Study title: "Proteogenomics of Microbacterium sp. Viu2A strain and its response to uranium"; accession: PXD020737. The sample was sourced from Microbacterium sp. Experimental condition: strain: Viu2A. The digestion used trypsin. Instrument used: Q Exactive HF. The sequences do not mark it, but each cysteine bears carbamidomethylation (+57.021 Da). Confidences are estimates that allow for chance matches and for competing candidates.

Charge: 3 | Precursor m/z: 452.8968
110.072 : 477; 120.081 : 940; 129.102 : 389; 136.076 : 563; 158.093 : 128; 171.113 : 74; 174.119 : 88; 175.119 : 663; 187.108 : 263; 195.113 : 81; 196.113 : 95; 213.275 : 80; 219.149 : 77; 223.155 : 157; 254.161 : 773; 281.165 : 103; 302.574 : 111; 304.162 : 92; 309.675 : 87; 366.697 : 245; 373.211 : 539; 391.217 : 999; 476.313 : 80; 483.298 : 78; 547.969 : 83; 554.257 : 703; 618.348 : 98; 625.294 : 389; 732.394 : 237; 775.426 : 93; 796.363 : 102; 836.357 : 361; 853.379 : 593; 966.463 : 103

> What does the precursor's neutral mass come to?
A neutral mass of 1355.669 Da follows from (m/z − 1.00728) × 3.

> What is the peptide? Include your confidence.
RPHIGGNAYSER (0.99)

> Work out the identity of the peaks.
391.217 → b3
254.161 → b2
554.257 → y4
175.119 → y1
853.379 → y8
136.076 → imm(Y)
373.211 → b3-H2O
110.072 → imm(H)
625.294 → y5
836.357 → y8-NH3
187.108 → b3-H2O²⁺
366.697 → b7²⁺
732.394 → b7
158.093 → y1-NH3
281.165 → b5²⁺
966.463 → y9
796.363 → y7
618.348 → b6
196.113 → b3²⁺
304.162 → y2
309.675 → b6²⁺
171.113 → internal-IG

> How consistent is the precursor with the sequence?
The theoretical value, m/z 452.8971, yields a relative error of -0.6 ppm.

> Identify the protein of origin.
UDP-galactopyranose mutase (glf, A0AAD3ZZF5, Microbacterium maritypicum), residues 32 to 43.

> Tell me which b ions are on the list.
b2, b3, b5, b6 and b7.

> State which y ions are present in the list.
y1, y2, y4, y5, y7, y8 and y9.